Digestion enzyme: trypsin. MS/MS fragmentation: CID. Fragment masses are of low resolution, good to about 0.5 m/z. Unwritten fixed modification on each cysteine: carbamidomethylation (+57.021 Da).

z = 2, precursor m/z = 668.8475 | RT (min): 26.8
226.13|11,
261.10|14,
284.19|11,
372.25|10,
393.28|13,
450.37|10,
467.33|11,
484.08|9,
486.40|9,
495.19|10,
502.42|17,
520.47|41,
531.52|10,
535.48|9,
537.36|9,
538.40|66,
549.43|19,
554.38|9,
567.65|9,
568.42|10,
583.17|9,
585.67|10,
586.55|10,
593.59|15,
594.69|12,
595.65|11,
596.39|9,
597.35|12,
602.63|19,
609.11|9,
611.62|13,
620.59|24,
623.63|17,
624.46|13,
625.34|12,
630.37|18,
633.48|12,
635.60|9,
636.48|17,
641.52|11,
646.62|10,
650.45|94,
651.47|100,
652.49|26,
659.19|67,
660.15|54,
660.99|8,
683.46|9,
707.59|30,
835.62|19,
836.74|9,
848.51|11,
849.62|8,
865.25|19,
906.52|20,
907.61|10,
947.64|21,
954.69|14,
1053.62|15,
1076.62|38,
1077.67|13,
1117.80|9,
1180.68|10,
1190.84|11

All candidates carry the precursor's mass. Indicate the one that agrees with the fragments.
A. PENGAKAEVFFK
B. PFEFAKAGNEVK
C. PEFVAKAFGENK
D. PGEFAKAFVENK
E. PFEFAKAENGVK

PGEFAKAFVENK, choice D. Looking at matched b and y ions, we get 4 for A, 4 for B, 9 for C, 16 for D and 3 for E.

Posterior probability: 0.99
Fragment matches: b10 at 1076.62 | y6 at 707.59 | y11++ at 620.59 | b9 at 947.64 | y8 at 906.52 | y7 at 835.62 | b6 at 630.37 | y5 at 636.48 | b5 at 502.42 | y9 at 1053.62 | y2 at 261.10 | b10 isotope at 1077.67 | b3 at 284.19 | b11 at 1190.84 | b8 at 848.51 | y3-H2O at 372.25 | y8 isotope at 907.61 | b7-H2O at 683.46 | y7 isotope at 836.74